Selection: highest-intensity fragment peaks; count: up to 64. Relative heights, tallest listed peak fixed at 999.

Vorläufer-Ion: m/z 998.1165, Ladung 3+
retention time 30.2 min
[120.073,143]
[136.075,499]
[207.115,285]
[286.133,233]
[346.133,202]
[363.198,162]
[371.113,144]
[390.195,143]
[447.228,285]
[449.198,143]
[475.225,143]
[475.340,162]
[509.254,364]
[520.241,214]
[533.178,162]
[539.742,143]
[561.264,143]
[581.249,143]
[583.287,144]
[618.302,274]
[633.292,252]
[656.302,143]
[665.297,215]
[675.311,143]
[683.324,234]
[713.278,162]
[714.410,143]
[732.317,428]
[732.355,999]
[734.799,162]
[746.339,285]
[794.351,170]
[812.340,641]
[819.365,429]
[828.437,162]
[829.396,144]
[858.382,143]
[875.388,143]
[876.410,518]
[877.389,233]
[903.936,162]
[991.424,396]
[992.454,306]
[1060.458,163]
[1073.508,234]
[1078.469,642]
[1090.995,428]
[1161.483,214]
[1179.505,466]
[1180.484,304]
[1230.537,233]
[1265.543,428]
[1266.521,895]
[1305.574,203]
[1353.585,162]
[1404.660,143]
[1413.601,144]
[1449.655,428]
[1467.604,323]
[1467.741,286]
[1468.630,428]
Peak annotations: 390.195 = y4; 447.228 = y5 +G; 561.264 = y7 +GG; 618.302 = y8 +G; 675.311 = y9 +G; 732.355 = y10 +G; 819.365 = y11 +S; 876.410 = y12 +G; 991.424 = y13 +D; 1078.469 = y14 +S; 539.742 = y14^2; 1179.505 = y15 +T; 1266.521 = y16 +S; 1353.585 = y17 +S; 1467.604 = y18 +N; 1090.995 = y24^2; 520.241 = b5; 683.324 = b6 +Y; 812.340 = b7 +E; 1265.543 = b11; 858.382 = y12-H2O; 1060.458 = y14-H2O; 1161.483 = y15-H2O; 581.249 = y15-H2O^2; 665.297 = b6-H2O; 794.351 = b7-H2O; 207.115 = a2; 992.454 = precursor-NH3^3; 449.198 = int. YGVE; 136.075 = Imm-Y; 1468.630 = y18 iso1
Candidates, best first:
- AYGVEYEPNLEFLNSSTSDGSGGGGGGGASR - near certain
Elemental formula: C125H186N36O50; Theoretical neutral mass: 2991.3119 Da; Error: +5.3 ppm; Share of listed intensity explained: 63%; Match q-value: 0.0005; Neutral mass: 2991.328 Da

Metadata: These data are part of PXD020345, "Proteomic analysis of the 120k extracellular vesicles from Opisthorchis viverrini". This sample is of Opisthorchis viverrini origin. Sample details: material: 120k extracellular vesicles from adult worm excretory/secretory products; medium: RPMI 1640 with 1% glucose; extract: intravesicular cargo proteins (sonication release); fraction: gel slice 3. enzyme=trypsin. Instrument = TripleTOF 6600.